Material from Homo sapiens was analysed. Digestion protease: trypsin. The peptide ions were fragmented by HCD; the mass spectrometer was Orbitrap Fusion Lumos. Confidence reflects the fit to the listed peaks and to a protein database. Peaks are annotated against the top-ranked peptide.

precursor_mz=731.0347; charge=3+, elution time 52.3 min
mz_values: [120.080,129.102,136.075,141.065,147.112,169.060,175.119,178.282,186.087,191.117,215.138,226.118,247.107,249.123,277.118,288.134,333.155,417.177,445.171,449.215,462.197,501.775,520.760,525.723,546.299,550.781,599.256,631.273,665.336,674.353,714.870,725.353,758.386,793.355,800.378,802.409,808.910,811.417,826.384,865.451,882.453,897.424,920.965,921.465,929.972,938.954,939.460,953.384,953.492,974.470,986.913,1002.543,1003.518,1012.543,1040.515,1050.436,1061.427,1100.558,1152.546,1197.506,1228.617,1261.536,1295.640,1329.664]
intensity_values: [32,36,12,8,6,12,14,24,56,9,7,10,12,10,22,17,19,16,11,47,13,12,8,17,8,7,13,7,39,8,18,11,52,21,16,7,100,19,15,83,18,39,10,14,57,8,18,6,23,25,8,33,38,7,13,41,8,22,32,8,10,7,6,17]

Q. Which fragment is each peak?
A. 175.119 is y1; 546.299 is y4; 674.353 is y5; 811.417 is y6; 882.453 is y7; 953.492 is y8; 1100.558 is y9; 550.781 is y9 2+; 1228.617 is y10; 1329.664 is y11; 665.336 is y11 2+; 714.870 is y12 2+; 758.386 is y13 2+; 808.910 is y14 2+; 865.451 is y15 2+; 929.972 is y16 2+; 186.087 is b2; 333.155 is b3; 462.197 is b4; 920.965 is y16-H2O 2+; 921.465 is y16-NH3 2+; 169.060 is b2-NH3; 445.171 is b4-NH3; 725.353 is parent-NH3 3+; 215.138 is LT internal; 249.123 is FE-CO internal; 277.118 is FE internal; 120.080 is F immonium

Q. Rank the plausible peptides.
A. ANFELTSVTQFAAHQENKR
Conf.: high

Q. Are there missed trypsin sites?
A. Total missed: 1 (after K18).

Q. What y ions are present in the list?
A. y1, y4, y5, y6, y7, y8, y9, y10, y11, y12, y13, y14, y15 and y16.

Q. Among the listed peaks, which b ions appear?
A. b2, b3 and b4.

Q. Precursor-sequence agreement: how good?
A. With a calculated m/z of 731.0345, the error comes to +0.2 ppm.